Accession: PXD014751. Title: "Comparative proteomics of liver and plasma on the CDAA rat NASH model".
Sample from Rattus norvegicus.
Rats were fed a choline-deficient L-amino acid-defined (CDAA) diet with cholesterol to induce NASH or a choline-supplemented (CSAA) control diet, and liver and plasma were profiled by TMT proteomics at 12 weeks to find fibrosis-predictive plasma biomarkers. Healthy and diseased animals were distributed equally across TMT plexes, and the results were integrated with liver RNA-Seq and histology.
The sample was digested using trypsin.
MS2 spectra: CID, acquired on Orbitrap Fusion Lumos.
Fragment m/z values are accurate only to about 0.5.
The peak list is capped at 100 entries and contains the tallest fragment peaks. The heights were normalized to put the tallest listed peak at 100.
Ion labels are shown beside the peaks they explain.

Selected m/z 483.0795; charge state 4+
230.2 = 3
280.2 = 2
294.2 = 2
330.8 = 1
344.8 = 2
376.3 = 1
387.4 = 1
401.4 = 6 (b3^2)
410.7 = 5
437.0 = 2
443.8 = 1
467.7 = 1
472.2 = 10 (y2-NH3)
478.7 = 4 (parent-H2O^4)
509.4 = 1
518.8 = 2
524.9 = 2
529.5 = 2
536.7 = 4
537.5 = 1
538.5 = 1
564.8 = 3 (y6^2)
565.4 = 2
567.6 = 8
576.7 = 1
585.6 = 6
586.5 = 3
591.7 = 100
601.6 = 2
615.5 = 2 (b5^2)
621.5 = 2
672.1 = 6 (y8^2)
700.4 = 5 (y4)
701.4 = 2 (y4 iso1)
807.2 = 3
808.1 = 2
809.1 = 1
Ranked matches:
- (+229.16)-K(+229.16)TLAK(+229.16)PNLK(+229.16), probability 99%
PTMs: a TMT 6/10/11-plex tag on the N-terminus, a TMT 6/10/11-plex tag on K1, a TMT 6/10/11-plex tag on K5 and a TMT 6/10/11-plex tag on K9; Molecular formula: C78[13C]16H165N17[15N]4O20; Error: -3.6 ppm; Share of listed intensity explained: 19%; Backbone bonds with an ion: 3 of 8; Taxon: Rattus norvegicus; Observed mass: 1928.289 Da